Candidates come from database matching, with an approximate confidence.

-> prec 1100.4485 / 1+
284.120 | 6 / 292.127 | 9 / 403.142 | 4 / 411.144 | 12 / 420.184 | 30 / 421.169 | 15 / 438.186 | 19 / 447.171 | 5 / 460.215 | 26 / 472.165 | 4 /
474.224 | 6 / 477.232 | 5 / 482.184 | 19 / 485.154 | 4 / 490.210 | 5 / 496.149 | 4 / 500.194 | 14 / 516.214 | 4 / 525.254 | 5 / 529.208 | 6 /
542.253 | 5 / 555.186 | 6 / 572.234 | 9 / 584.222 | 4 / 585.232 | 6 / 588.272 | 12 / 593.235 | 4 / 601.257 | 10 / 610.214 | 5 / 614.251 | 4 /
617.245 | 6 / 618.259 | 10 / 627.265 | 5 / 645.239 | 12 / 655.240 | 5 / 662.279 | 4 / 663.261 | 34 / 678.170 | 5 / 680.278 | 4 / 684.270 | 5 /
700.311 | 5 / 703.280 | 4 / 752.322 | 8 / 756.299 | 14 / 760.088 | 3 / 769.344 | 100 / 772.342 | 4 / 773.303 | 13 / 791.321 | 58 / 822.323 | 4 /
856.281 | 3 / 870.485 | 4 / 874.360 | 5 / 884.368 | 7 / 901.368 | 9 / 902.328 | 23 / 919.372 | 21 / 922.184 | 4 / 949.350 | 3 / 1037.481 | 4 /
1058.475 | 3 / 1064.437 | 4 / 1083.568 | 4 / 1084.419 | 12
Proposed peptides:
1. ESDPAYQQY 0.99
Modified residues: none
Theoretical neutral mass: 1099.4458 Da
Precursor error: -4.2 ppm
Intensity explained: 59%
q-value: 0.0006
Species: Homo sapiens
Order not shown by the fragments: E1-S2, P4-A5
Matched peaks: 601.257 (y4), 769.344 (y6), 884.368 (y7), 500.194 (b5), 663.261 (b6), 791.321 (b7), 919.372 (b8), 292.127 (y2-H2O), 420.184 (y3-H2O), 584.222 (y4-NH3), 752.322 (y6-NH3), 411.144 (b4-H2O), 482.184 (b5-H2O), 645.239 (b6-H2O), 773.303 (b7-H2O), 901.368 (b8-H2O), 284.120 (int. DPA), 460.215 (int. PAYQ), 588.272 (int. PAYQQ)

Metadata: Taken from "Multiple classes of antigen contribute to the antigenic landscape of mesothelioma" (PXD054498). Sample species: Homo sapiens. The sample: material: pleural effusion cells; clinical group: epithelioid malignant pleural mesothelioma; extract: HLA class I peptides (W6/32 immunoprecipitation). The spectra come from peptides that were not subjected to protease digestion. These spectra were measured on Bruker Daltonics timsTOF series.